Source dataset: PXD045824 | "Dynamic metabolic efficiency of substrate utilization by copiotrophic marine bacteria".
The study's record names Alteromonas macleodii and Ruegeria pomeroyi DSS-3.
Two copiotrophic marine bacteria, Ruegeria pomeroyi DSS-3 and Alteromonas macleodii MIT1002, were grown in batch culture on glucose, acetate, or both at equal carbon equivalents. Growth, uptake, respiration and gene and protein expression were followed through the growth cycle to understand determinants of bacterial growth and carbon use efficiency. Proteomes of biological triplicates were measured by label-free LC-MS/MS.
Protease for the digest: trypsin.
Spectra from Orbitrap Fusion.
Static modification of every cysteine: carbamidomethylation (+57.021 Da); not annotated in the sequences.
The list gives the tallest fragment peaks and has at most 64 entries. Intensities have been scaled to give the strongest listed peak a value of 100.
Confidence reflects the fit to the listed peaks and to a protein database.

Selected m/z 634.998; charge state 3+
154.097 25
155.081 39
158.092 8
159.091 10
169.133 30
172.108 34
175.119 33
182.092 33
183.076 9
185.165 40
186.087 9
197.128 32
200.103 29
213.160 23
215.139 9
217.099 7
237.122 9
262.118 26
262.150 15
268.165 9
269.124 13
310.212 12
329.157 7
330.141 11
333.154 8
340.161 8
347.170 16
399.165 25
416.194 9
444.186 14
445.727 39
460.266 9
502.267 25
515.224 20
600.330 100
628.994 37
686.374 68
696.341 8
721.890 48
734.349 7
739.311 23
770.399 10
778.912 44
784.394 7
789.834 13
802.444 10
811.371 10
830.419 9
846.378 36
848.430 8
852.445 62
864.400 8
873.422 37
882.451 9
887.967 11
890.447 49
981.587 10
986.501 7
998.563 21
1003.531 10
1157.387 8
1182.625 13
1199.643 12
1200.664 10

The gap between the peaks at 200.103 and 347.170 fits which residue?
Observed difference: 147.067. Matching residue: phenylalanine (F). Residue mass: 147.068.

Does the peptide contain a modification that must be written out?
None to report.

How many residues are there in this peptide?
The peptide has 17 residues.

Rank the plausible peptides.
QAFNATAPVLPGFERER (prob. 99%)

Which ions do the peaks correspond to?
155.081 -> int(PG) | 158.092 -> y(1)-NH3 | 169.133 -> int(PV-CO) | 172.108 -> a(2) | 175.119 -> y(1) | 182.092 -> b(2)-H2O | 183.076 -> b(2)-NH3 | 185.165 -> int(VL-CO) | 186.087 -> int(NA) | 197.128 -> int(PV) | 200.103 -> b(2) | 213.160 -> int(VL) | 262.118 -> int(FN) | 268.165 -> int(APV) | 310.212 -> int(PVL) | 329.157 -> b(3)-H2O | 330.141 -> b(3)-NH3 | 333.154 -> int(AFN) | 347.170 -> b(3) | 444.186 -> b(4)-NH3 | 445.727 -> y(7)++ | 460.266 -> y(3) | 502.267 -> y(8)++ | 515.224 -> b(5)-NH3 | 600.330 -> y(10)++ | 628.994 -> precursor-H2O+++ | 686.374 -> y(12)++ | 721.890 -> y(13)++ | 770.399 -> y(14)-NH3++ | 778.912 -> y(14)++ | 852.445 -> y(15)++ | 873.422 -> y(7)-NH3 | 882.451 -> b(9)-H2O | 887.967 -> y(16)++ | 890.447 -> y(7) | 986.501 -> y(8)-NH3 | 1003.531 -> y(8) | 1182.625 -> y(10)-NH3 | 1199.643 -> y(10)